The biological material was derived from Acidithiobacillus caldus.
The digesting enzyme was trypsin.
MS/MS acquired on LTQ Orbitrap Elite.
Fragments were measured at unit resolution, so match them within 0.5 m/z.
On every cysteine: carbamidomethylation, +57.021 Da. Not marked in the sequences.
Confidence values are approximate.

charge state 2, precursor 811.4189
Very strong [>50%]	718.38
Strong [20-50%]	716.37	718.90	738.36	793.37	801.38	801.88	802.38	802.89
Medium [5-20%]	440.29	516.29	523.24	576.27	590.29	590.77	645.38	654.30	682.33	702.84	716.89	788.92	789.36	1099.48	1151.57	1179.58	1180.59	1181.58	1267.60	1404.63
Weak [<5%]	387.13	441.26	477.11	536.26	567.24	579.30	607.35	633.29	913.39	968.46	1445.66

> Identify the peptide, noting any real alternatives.
ADLGNPMIRMPAHAK
Assignment confidence: 0.99

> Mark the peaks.
718.38 = y13^2, 802.38 = precursor-18^2, 738.36 = b14^2, 793.37 = y7-17, 702.84 = b13^2, 1151.57 = y10, 1099.48 = b10, 576.27 = y10^2, 682.33 = b7-17, 654.30 = y6, 1179.58 = b11-17, 1267.60 = b12, 1404.63 = b13, 523.24 = y5, 633.29 = y11^2, 968.46 = b9

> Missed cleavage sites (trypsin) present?
The missed-cleavage count is 1, with no cut after R9.